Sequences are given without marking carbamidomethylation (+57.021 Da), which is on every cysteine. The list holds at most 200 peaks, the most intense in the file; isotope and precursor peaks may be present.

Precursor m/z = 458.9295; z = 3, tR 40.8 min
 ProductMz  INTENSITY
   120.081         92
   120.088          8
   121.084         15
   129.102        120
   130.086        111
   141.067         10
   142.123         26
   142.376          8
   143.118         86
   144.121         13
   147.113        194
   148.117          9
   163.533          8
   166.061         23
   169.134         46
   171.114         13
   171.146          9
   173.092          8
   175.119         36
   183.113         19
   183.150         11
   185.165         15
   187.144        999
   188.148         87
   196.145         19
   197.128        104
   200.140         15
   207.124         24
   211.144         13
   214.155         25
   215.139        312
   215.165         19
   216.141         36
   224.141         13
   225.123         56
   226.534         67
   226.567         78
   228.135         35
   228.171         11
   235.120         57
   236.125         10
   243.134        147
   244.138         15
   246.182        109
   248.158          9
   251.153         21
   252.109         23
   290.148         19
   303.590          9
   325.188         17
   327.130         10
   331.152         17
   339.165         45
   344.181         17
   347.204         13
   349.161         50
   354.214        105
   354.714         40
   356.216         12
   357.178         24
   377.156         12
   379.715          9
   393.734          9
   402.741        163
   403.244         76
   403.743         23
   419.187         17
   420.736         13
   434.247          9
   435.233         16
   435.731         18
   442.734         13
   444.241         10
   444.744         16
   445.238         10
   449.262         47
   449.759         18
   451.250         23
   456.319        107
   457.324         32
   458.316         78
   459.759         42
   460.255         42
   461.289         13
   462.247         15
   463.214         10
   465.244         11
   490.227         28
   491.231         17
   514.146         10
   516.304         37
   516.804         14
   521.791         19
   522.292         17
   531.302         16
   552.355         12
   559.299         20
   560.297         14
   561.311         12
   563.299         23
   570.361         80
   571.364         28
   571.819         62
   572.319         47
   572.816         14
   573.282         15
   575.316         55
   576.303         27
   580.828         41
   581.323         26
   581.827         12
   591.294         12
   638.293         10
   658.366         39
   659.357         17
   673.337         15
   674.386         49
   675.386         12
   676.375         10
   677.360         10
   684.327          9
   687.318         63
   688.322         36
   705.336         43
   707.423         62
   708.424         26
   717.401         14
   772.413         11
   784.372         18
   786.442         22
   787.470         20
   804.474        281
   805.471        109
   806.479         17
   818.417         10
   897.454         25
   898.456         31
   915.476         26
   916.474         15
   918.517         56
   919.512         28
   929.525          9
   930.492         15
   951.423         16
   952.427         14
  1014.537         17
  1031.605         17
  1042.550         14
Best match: TLELNPHNPIVK
ID confidence: very high
Molecular formula: C62H103N17O18; Monoisotopic mass: 1373.7667 Da; Error: -0.0 ppm; Bonds covered: 9 of 11; Stretches of unproven order: T1-L2, P9-I10
Assignments: 187.144 (a2), 215.139 (b2), 804.474 (y7), 147.113 (y1), 402.741 (y7²⁺), 243.134 (internal LE), 129.102 (y1-H2O), 130.086 (y1-NH3), 246.182 (y2), 805.471 (y7+i), 456.319 (y4), 354.214 (y6²⁺), 197.128 (b2-H2O), 188.148 (a2+i), 570.361 (y5), 403.244 (y7²⁺+i), 571.819 (y10-H2O²⁺), 707.423 (y6), 235.120 (internal PH), 225.123 (internal LE-H2O), 918.517 (y8), 349.161 (internal NPH), 572.319 (y10-H2O²⁺+i), 339.165 (internal ELN-H2O), 580.828 (y10²⁺), 354.714 (y6²⁺+i), 658.366 (internal PHNPIV), 516.304 (y9²⁺), 216.141 (b2+i), 228.135 (internal LN), 457.324 (y4+i), 571.364 (y5+i), 708.424 (y6+i), 207.124 (internal PH-CO), 357.178 (internal ELN), 403.743 (y7²⁺+2i), 451.250 (y8-NH3²⁺), 252.109 (internal HN), 559.299 (internal PHNPI), 1031.605 (y9), 344.181 (b3), 325.188 (internal LNP), 806.479 (y7+2i), 462.247 (internal LNPH), 244.138 (internal LE+i), 200.140 (internal LN-CO), 516.804 (y9²⁺+i), 572.816 (y10-H2O²⁺+2i), 211.144 (internal PI), 356.216 (internal LEL), 228.171 (y2-H2O), 183.150 (internal PI-CO), 236.125 (internal PH+i), 148.117 (y1+i)

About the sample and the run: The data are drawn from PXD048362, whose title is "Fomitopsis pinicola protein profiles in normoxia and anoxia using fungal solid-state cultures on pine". Sampled organism(s): Fomitopsis pinicola. Proteins run briefly into SDS-PAGE, excised as a single band, trypsin digested; peptides analysed by LC-MS/MS on an Orbitrap (Q-Exactive HF / Exploris 480). The sample was digested using trypsin. The peptides were measured on Orbitrap Exploris 480.